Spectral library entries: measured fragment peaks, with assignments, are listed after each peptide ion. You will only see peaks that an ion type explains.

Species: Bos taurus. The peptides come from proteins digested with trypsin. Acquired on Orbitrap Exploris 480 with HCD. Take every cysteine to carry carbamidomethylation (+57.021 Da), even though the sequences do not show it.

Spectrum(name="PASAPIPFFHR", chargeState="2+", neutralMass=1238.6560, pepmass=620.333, masses=[110.07, 120.08, 131.08, 141.07, 141.10, 158.09, 159.08, 169.10, 175.12, 183.15, 211.14, 217.13, 228.13, 238.12, 245.13, 256.13, 285.13, 295.15, 299.17, 309.16, 312.18, 327.17, 352.19, 392.20, 396.22, 406.21, 424.22, 442.22, 459.25, 509.31, 529.25, 537.30, 602.33, 606.31, 686.34, 703.37, 739.40, 816.45, 896.48, 913.50, 984.54, 1054.55, 1071.57, 1124.60, 1125.59, 1142.61], heights=[4, 7, 2, 1, 36, 2, 4, 36, 14, 11, 4, 2, 2, 21, 2, 33, 1, 3, 7, 19, 3, 13, 5, 2, 2, 2, 5, 2, 3, 2, 3, 1, 1, 3, 10, 53, 2, 6, 7, 100, 13, 2, 38, 1, 1, 17], ion=["H immonium", "F immonium", "int(AS-CO)", "int(AS-H2O)", "a2+", "y1-NH3+", "int(AS)", "b2+", "y1+", "int(PI-CO)", "int(PI)", "int(PF-CO)", "a3+", "b3-H2O+", "int(PF)", "b3+", "int(FH)", "y2-NH3+", "a4+", "b4-H2O+", "y2+", "b4+", "y5++", "int(PFF)", "a5+", "b5-H2O+", "b5+", "y3-NH3+", "y3+", "a6+", "int(PFFH)", "b6+", "int(PIPFF)", "y4+", "y5-NH3+", "y5+", "int(PIPFFH)", "y6+", "y7-NH3+", "y7+", "y8+", "y9-NH3+", "y9+", "y10-H2O+", "y10-NH3+", "y10+"])
Chance of being right: 0.99

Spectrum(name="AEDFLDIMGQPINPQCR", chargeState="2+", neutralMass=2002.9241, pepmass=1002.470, masses=[120.08, 175.12, 183.15, 186.09, 201.09, 201.12, 211.14, 229.12, 233.16, 235.11, 245.08, 261.16, 263.10, 289.10, 316.11, 325.19, 342.20, 376.19, 392.14, 435.19, 463.18, 491.21, 543.23, 548.27, 560.26, 576.27, 657.28, 673.29, 674.30, 691.29, 776.39, 786.37, 804.38, 867.41, 884.44, 935.42, 1012.50, 1052.49, 1069.52, 1183.55, 1200.56, 1313.65, 1428.67], heights=[12, 7, 2, 2, 7, 2, 2, 5, 4, 5, 2, 3, 8, 2, 21, 2, 2, 9, 2, 8, 9, 9, 6, 6, 39, 7, 4, 5, 23, 23, 3, 2, 11, 7, 100, 2, 8, 3, 62, 2, 58, 16, 29], ion=["F immonium", "y1+", "int(PI-CO)", "int(GQ)", "b2+", "int(LD-CO)", "int(PI)", "int(LD)", "int(FL-CO)", "int(DF-CO)", "int(ED)", "int(FL)", "int(DF)", "int(QC)", "b3+", "int(PIN)", "int(LDI)", "int(DFL)", "int(EDF)", "a4+", "b4+", "int(DFLD)", "y4-NH3+", "a5+", "y4+", "b5+", "y5-NH3+", "b6-H2O+", "y5+", "b6+", "a7+", "b7-H2O+", "b7+", "y7-NH3+", "y7+", "b8+", "y8+", "y9-NH3+", "y9+", "y10-NH3+", "y10+", "y11+", "y12+"])
Chance of being right: 0.99

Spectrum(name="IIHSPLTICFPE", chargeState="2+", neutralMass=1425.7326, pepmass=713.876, masses=[110.07, 120.08, 133.04, 227.10, 227.18, 245.11, 364.23, 392.18, 451.27, 661.40, 744.44, 762.45, 857.52, 875.53, 1035.56, 1154.64, 1182.64], heights=[16, 99, 14, 5, 3, 100, 8, 8, 12, 5, 9, 8, 7, 7, 11, 4, 6], ion=["H immonium", "F immonium", "C(cam) immonium", "y2-H2O+", "b2+", "y2+", "b3+", "y3+", "b4+", "b6+", "b7-H2O+", "b7+", "b8-H2O+", "b8+", "b9+", "a10+", "b10+"])
Chance of being right: 0.99